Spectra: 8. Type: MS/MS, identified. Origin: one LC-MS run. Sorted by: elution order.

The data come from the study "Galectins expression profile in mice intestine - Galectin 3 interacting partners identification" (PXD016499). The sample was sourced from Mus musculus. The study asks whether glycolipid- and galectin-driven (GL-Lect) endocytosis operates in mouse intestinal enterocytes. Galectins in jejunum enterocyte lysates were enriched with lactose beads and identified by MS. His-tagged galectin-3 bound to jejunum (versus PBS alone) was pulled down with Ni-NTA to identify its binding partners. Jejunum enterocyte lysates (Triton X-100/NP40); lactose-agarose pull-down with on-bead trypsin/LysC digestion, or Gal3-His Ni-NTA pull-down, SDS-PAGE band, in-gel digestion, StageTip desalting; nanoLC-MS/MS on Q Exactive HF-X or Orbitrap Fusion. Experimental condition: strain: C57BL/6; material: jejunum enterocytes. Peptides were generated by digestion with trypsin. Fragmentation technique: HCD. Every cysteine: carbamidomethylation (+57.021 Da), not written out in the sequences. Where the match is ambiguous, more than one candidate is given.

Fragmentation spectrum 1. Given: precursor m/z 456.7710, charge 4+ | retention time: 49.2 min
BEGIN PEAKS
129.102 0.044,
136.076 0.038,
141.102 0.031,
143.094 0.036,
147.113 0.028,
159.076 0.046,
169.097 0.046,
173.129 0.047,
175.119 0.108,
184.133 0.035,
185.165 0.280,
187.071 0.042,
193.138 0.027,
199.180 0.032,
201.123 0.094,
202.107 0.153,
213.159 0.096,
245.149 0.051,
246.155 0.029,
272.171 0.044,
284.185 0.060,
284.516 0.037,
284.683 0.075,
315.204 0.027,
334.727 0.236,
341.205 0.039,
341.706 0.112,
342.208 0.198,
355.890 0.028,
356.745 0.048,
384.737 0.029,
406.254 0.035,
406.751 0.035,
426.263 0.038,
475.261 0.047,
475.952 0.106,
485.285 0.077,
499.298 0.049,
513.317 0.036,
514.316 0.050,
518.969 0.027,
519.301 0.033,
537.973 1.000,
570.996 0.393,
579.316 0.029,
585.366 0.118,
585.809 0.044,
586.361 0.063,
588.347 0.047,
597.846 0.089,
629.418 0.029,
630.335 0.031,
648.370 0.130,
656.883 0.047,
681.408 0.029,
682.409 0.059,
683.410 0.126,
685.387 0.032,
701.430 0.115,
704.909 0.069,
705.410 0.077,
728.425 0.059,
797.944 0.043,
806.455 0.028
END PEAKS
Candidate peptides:
#1 IVGELTGFRPVRPQVR | very high
Formula: C82H138N26O21
Monoisotopic mass: 1823.0530 Da
Annotated peaks:
| m/z | ion |
|---|---|
| 159.076 | int. TG |
| 175.119 | y1 |
| 185.165 | a2 |
| 187.071 | int. GE |
| 213.159 | b2 |
| 426.263 | y7++ |
| 475.952 | y12+++ |
| 499.298 | y4 |
| 518.969 | y13+++ |
| 519.301 | y13+++ 13C |
| 537.973 | y14+++ |
| 570.996 | y15+++ |
| 597.846 | y10-NH3++ |
| 648.370 | y11-NH3++ |
| 656.883 | y11++ |
| 704.909 | y12-NH3++ |
| 705.410 | y12-NH3++ 13C |
| 797.944 | y14-NH3++ |
| 806.455 | y14++ |

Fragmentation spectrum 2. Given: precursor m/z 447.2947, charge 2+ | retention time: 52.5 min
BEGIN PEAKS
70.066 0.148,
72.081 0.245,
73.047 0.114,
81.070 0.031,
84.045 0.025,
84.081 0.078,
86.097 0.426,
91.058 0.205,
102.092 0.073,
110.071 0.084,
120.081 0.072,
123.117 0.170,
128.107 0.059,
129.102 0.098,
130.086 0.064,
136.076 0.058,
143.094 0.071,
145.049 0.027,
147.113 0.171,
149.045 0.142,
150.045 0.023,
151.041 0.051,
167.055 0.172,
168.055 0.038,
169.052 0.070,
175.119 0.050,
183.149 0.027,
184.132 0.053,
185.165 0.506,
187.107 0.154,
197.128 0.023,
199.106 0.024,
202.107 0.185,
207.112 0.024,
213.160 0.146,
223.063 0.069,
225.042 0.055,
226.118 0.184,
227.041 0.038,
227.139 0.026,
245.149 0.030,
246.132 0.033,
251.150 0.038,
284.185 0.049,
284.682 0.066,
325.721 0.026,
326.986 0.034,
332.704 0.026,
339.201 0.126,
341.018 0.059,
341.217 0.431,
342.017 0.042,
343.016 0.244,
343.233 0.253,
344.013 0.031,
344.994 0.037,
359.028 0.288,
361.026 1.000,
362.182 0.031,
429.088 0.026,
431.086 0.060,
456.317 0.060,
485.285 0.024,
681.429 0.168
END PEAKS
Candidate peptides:
#1 VLPQIPVK | high
Formula: C43H76N10O10
Monoisotopic mass: 892.5746 Da
Annotated peaks:
| m/z | ion |
|---|---|
| 70.066 | Imm-P |
| 72.081 | Imm-V |
| 84.045 | Imm-Q-NH3 |
| 84.081 | Imm-K-NH3 |
| 86.097 | Imm-L/I |
| 129.102 | y1-H2O |
| 130.086 | y1-NH3 |
| 147.113 | y1 |
| 185.165 | a2 |
| 213.160 | b2 |
| 332.704 | y6-NH3++ |
| 339.201 | int. LPQ |
| 341.217 | y6++ |
| 343.233 | y3 |
| 456.317 | y4 |
| 681.429 | y6 |

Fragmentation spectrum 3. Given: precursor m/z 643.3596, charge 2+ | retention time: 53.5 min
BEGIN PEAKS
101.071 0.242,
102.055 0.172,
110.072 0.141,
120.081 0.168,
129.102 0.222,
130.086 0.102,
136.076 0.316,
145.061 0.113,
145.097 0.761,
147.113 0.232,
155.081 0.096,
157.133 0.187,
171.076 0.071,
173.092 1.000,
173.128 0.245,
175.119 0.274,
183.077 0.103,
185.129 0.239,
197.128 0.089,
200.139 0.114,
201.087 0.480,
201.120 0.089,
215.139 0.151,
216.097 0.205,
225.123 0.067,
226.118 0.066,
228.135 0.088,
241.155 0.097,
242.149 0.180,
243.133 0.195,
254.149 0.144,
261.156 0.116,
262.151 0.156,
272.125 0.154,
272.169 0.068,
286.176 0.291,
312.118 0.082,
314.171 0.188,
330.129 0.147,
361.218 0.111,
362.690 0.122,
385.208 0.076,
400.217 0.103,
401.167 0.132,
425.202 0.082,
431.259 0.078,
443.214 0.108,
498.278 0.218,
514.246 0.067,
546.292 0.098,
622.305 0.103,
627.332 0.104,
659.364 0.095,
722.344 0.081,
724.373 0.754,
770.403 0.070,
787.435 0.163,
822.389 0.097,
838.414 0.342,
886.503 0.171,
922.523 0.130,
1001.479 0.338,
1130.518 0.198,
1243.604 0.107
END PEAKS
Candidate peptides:
#1 ASLQVQLDAVNK | very high
Formula: C55H96N16O19
Monoisotopic mass: 1284.7038 Da
Annotated peaks:
| m/z | ion |
|---|---|
| 101.071 | Imm-Q |
| 129.102 | y1-H2O |
| 130.086 | y1-NH3 |
| 147.113 | y1 |
| 254.149 | b3-H2O |
| 261.156 | y2 |
| 385.208 | y7-H2O++ |
| 400.217 | b4 |
| 431.259 | y4 |
| 546.292 | y5 |
| 659.364 | y6 |
| 770.403 | y7-NH3 |
| 787.435 | y7 |
| 838.414 | b8-NH3 |
| 886.503 | y8 |

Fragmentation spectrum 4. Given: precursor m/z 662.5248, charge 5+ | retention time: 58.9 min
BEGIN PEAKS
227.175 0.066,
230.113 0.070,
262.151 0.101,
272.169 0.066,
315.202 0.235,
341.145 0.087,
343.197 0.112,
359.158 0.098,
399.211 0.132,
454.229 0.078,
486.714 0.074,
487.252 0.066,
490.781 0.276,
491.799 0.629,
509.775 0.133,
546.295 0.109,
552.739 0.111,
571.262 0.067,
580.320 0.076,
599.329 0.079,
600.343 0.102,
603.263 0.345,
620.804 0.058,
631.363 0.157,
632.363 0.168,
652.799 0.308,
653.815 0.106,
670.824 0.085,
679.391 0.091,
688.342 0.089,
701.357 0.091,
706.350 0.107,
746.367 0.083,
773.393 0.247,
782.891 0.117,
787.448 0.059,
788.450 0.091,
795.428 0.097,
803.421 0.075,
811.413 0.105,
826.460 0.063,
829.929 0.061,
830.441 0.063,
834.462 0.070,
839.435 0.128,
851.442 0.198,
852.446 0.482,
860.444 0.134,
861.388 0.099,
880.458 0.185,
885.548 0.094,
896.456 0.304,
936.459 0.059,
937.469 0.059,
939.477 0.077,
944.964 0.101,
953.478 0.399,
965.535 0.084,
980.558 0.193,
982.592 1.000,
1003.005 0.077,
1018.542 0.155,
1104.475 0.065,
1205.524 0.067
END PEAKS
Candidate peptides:
#1 GEGELVRPLSPHEYINNVVTDQDM[Oxidation]SLHSR | high
Formula: C140H222N42O49S
Monoisotopic mass: 3307.5892 Da
Annotated peaks:
| m/z | ion |
|---|---|
| 262.151 | y2 |
| 399.211 | y3 |
| 486.714 | y8-NH3++ |
| 552.739 | y9++ |
| 571.262 | y10-CH4SO++ |
| 599.329 | y5 |
| 603.263 | y10++ |
| 620.804 | y11-CH4SO++ |
| 652.799 | y11++ |
| 701.357 | b13++ |
| 746.367 | y6 |
| 782.891 | b14++ |
| 839.435 | b15++ |
| 861.388 | y7 |
| 896.456 | b16++ |
| 944.964 | b17-NH3++ |
| 953.478 | b17++ |
| 1003.005 | b18++ |
| 1104.475 | y9 |
| 1205.524 | y10 |

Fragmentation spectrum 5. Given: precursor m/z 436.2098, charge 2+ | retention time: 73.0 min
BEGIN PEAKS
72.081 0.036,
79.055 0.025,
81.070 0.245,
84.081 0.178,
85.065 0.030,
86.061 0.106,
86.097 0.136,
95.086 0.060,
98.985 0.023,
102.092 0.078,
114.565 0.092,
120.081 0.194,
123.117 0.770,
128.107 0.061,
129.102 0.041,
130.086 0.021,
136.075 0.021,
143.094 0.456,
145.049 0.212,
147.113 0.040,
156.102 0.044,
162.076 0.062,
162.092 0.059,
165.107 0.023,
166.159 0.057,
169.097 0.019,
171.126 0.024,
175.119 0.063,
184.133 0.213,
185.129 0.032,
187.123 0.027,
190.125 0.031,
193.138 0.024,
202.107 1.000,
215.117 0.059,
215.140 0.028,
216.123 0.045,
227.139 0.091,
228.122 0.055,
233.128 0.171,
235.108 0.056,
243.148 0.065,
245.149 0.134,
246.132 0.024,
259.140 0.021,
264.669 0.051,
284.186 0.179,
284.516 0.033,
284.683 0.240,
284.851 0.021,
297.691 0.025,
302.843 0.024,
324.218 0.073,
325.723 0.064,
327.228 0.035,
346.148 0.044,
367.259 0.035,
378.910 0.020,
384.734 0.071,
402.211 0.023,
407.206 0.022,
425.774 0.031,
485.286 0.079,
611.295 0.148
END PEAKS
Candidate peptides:
#1 [Acetyl]-AFGFMTR | high
Formula: C40H58N10O10S
Monoisotopic mass: 870.4058 Da
Annotated peaks:
| m/z | ion |
|---|---|
| 86.061 | a1 |
| 120.081 | Imm-F |
| 175.119 | y1 |
| 233.128 | a2 |
| 259.140 | y2-NH3 |
| 407.206 | y3 |
| 611.295 | y5 |

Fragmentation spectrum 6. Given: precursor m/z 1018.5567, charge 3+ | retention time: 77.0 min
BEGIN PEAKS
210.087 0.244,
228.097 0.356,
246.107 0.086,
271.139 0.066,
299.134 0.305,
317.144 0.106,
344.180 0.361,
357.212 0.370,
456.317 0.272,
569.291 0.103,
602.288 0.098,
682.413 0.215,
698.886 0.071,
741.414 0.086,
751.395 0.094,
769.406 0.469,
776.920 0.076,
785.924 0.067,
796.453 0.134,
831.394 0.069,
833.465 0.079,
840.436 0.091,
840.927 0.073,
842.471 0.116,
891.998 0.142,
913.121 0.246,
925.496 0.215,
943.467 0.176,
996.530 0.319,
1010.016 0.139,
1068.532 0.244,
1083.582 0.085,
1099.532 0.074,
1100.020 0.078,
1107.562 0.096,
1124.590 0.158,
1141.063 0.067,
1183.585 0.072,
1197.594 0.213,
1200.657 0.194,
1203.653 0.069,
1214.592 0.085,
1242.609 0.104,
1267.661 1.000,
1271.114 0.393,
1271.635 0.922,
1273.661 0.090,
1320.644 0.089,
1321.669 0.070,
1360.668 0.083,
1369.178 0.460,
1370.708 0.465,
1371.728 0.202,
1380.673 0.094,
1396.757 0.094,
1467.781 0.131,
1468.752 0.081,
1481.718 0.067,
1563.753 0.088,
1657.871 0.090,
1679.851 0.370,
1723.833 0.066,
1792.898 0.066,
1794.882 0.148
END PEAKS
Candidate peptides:
#1 IKKPLDFETQPVSSIVFQAENPEPLVK | high
Formula: C141H225N33O42
Monoisotopic mass: 3052.6485 Da
Annotated peaks:
| m/z | ion |
|---|---|
| 456.317 | y4 |
| 682.413 | y6 |
| 698.886 | b12++ |
| 776.920 | b14-H2O++ |
| 785.924 | b14++ |
| 796.453 | y7 |
| 833.465 | b15-H2O++ |
| 842.471 | b15++ |
| 891.998 | b16++ |
| 925.496 | y8 |
| 996.530 | y9 |
| 1107.562 | y10-NH3 |
| 1124.590 | y10 |
| 1200.657 | b10 |
| 1657.871 | y15 |

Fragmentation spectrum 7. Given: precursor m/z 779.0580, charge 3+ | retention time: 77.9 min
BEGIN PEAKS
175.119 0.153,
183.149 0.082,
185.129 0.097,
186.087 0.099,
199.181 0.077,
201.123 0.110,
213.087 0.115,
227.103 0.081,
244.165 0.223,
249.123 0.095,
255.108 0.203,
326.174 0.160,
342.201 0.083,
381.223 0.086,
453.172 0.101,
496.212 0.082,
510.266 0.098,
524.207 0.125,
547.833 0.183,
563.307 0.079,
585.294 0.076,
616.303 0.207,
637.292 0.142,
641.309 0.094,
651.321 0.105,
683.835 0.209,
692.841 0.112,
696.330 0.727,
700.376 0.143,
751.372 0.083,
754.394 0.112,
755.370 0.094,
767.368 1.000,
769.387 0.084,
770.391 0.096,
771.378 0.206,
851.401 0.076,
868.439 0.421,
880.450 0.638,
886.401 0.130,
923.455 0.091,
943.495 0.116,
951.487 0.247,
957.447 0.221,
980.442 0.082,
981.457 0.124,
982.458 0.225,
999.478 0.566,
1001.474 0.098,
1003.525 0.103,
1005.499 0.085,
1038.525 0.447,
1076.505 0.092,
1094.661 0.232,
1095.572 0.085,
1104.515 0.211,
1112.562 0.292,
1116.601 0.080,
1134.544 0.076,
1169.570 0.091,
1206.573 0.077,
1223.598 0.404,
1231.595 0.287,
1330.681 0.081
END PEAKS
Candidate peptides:
#1 LPDLSLDNMIGQSAIAGEEHPK | very high
Formula: C100H163N27O35S
Monoisotopic mass: 2334.1526 Da
Annotated peaks:
| m/z | ion |
|---|---|
| 183.149 | a2 |
| 185.129 | int. AI |
| 186.087 | int. GQ |
| 201.123 | int. LS |
| 213.087 | int. PD |
| 244.165 | y2 |
| 326.174 | b3 |
| 381.223 | y3 |
| 453.172 | int. GEEH |
| 510.266 | y4 |
| 641.309 | int. PDLSLD |
| 696.330 | y6 |
| 754.394 | b7 |
| 767.368 | y7 |
| 868.439 | b8 |
| 880.450 | y8 |
| 951.487 | y9 |
| 982.458 | b9-NH3 |
| 999.478 | b9 |
| 1005.499 | y19++ |
| 1038.525 | y10 |
| 1112.562 | b10 |
| 1206.573 | y12-NH3 |
| 1223.598 | y12 |

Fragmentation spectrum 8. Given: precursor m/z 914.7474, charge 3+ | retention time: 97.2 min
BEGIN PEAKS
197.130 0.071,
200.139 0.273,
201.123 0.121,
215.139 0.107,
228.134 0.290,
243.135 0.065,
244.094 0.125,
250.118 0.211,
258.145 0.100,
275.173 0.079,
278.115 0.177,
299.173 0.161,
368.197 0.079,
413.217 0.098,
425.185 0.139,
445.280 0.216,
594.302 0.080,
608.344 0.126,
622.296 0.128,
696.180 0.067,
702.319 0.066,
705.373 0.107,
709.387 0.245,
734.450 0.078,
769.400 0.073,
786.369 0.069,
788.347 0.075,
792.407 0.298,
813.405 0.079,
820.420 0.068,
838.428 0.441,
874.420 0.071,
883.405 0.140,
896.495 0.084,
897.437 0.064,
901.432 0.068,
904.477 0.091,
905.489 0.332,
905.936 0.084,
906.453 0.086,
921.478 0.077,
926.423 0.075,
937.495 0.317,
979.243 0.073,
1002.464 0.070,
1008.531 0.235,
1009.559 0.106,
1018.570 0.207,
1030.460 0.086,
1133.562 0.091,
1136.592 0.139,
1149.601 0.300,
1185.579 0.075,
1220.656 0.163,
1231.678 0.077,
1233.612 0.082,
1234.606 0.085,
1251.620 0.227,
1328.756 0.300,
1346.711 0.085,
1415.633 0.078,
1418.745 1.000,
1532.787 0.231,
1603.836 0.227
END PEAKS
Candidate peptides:
#1 NYFDFTLECDSVDQAVETYGLQK | very high
Formula: C121H176N28O43S
Monoisotopic mass: 2741.2167 Da
Annotated peaks:
| m/z | ion |
|---|---|
| 250.118 | a2 |
| 258.145 | y2-NH3 |
| 275.173 | y2 |
| 278.115 | b2 |
| 299.173 | int. QAV |
| 425.185 | b3 |
| 445.280 | y4 |
| 608.344 | y5 |
| 709.387 | y6 |
| 820.420 | y7-H2O |
| 838.428 | y7 |
| 883.405 | b7-H2O |
| 937.495 | y8 |
| 1002.464 | a8 |
| 1008.531 | y9 |
| 1030.460 | b8 |
| 1136.592 | y10 |
| 1233.612 | y11-H2O |
| 1234.606 | y11-NH3 |
| 1251.620 | y11 |